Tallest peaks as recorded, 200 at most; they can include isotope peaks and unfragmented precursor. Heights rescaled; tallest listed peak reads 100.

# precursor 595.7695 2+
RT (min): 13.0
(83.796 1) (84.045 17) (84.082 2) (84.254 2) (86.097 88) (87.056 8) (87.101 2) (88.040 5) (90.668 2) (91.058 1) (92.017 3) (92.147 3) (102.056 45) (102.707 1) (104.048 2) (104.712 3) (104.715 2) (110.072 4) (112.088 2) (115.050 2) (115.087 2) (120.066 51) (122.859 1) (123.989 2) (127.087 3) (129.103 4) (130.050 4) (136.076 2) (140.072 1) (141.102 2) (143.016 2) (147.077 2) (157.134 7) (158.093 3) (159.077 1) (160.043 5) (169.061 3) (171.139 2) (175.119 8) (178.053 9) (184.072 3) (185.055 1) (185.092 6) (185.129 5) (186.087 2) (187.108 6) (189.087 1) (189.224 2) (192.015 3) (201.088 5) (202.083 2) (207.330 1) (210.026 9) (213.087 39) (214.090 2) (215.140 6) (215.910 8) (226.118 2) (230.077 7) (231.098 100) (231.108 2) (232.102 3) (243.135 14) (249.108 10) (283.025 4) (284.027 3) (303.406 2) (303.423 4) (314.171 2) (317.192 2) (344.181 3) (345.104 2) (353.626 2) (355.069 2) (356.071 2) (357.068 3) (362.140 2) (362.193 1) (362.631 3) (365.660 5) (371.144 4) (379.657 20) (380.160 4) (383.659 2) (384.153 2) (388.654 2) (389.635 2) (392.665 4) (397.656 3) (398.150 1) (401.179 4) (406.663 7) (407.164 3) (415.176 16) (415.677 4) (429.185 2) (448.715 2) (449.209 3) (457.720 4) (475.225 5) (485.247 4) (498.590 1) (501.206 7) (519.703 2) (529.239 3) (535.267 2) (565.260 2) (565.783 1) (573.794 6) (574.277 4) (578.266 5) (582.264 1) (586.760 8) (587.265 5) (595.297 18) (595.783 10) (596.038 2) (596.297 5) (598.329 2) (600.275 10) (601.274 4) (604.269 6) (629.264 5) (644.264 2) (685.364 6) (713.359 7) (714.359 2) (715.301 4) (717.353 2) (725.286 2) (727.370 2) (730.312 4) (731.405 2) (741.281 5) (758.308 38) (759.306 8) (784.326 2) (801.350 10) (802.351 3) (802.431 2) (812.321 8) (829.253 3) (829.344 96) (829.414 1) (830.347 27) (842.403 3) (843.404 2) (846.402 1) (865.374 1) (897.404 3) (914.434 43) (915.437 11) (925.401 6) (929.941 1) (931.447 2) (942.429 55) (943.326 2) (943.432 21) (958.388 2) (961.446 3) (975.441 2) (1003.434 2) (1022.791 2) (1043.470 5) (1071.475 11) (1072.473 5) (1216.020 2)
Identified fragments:
120.07: y1+ +T
249.11: y2+ +E
362.19: y3+ +I
230.08: b2+ +ND
345.10: b3+ +D
501.21: b4+ +R
629.26: b5+ +Q
758.31: b6+ +E
379.66: b6++
829.34: b7+ +A
415.18: b7++
942.43: b8+ +I
1071.48: b9+ +E
102.06: y1-H2O+
231.10: y2-H2O+
344.18: y3-H2O+
829.41: y7-NH3+
741.28: b6-NH3+
371.14: b6-NH3++
812.32: b7-NH3+
406.66: b7-NH3++
925.40: b8-NH3+
87.06: a1+
202.08: a2+
601.27: a5+
730.31: a6+
801.35: a7+
914.43: a8+
1043.47: a9+
586.76: precursor-H2O++
157.13: internal AI-CO
185.13: internal AI
201.09: internal EA
215.14: internal IE-CO
243.14: internal IE
314.17: internal EAI
485.25: internal RQEA
529.24: internal DRQE
84.05: immonium E-H2O
86.10: immonium L/I
88.04: immonium D
112.09: immonium R-NH3
87.10: immonium L/I M+1
232.10: y2-H2O+ M+1
380.16: b6++ M+1
407.16: b7-NH3++ M+1
415.68: b7++ M+1
587.27: precursor-H2O++ M+1
759.31: b6+ M+1
802.35: a7+ M+1
830.35: b7+ M+1
915.44: a8+ M+1
943.43: b8+ M+1
1072.47: b9+ M+1
Peptide candidates:
1) NDDRQEAIET	0.99
Matched intensity: 69%; Bonds covered: 8 of 9; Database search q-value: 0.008; Protein's organism: Candidatus Nitrospira; Cleavage: one end was not made by the enzyme; Residues whose order the peaks leave open: N1-D2

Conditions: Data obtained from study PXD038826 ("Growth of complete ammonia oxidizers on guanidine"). Sample organism: Candidatus Nitrospira inopinata. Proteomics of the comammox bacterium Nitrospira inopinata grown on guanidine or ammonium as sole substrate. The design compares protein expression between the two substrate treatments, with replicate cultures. The digest was prepared with trypsin. These are HCD spectra acquired on Q Exactive HF.